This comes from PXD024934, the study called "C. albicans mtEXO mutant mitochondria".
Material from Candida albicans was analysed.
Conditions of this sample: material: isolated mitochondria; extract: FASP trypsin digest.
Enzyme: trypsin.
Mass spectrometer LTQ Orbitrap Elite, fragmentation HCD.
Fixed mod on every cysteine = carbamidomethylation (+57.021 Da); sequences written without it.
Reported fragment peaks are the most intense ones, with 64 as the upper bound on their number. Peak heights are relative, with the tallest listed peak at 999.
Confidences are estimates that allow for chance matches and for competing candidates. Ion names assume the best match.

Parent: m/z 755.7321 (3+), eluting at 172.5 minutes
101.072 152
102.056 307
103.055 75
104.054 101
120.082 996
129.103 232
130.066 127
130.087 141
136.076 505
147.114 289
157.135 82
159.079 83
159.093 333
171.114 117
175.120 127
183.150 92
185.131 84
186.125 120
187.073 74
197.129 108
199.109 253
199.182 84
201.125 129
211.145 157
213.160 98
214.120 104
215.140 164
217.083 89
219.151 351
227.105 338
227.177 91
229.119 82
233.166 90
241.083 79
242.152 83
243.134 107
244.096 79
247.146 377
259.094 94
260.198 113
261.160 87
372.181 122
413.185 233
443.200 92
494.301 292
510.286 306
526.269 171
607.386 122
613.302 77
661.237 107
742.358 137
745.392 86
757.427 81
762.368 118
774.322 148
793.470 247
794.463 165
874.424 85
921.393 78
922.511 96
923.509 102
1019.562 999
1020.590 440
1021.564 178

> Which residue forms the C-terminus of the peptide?
That is lysine (K).

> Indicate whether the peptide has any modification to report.
Modifications to report: none.

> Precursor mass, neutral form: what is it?
2264.174 Da, obtained as 3 × (m/z − 1.00728).

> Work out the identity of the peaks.
  147.114 y1
  260.198 y2
  494.301 y4
  607.386 y5
  793.470 y6
  922.511 y7
  1019.562 y8
  510.286 y8^2
  247.146 b2
  762.368 b7
  129.103 y1-H2O
  130.087 y1-NH3
  219.151 a2
  159.079 int. DA-CO
  183.150 int. IP-CO
  187.073 int. DA
  197.129 int. IT-H2O
  199.109 int. PE-CO
  199.182 int. LI-CO
  201.125 int. LS
  211.145 int. IP
  215.140 int. IT
  217.083 int. TD
  227.105 int. PE
  227.177 int. LI
  233.166 int. FI-CO
  241.083 int. EE-H2O
  243.134 int. EL
  259.094 int. EE
  261.160 int. FI
  372.181 int. EEL
  413.185 int. PEW
  526.269 int. IPEW
  613.302 int. PEWLS
  102.056 imm. E
  120.082 imm. F
  159.093 imm. W
  923.509 y7+i

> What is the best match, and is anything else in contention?
VFITDDAEELIPEWLSFIK, 99%